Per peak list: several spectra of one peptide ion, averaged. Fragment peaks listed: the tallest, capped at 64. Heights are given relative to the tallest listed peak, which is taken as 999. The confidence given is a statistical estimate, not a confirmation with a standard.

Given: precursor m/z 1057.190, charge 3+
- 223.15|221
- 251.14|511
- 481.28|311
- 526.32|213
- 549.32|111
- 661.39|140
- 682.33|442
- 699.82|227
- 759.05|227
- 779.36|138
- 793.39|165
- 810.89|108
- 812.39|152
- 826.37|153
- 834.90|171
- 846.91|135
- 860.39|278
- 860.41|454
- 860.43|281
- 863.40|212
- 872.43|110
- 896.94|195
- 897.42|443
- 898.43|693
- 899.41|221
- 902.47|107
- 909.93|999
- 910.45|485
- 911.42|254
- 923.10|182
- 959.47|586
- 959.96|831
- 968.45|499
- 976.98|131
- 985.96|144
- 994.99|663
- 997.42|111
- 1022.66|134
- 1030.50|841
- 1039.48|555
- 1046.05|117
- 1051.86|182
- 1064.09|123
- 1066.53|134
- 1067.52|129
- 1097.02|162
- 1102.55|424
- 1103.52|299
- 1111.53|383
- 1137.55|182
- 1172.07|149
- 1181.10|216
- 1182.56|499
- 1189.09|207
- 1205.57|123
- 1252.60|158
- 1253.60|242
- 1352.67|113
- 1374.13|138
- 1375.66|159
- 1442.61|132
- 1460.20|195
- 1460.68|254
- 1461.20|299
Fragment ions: 682.33 y6, 897.42 y8 +SQ, 968.45 y9 +A, 1039.48 y10 +A, 1252.60 y13 +AAA, 1097.02 y21^2, 1460.20 y28^2, 251.14 b2 +LH, 661.39 b6, 860.39 b15^2, 909.93 b16^2 +V, 959.47 b17^2 +V, 994.99 b18^2 +A, 1030.50 b19^2 +A, 1374.13 b27^2, 898.43 y18-NH3^2, 223.15 a2, 959.96 b17^2 iso1, 1253.60 y13 iso1, 1460.68 y28^2 iso1, 1461.20 y28^2 iso2
Proposed sequence: LHPSLLSNDHDQYQAVVAAAAASQSDGYLK
Confidence: 90%
Modifications: none; Chemical formula: C138H213N39O47; Calculated mass: 3168.5476 Da; Intensity explained: 51%; Bonds covered: 13 of 29

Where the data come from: Sample organism: Zea mays. The fragments were produced by CID.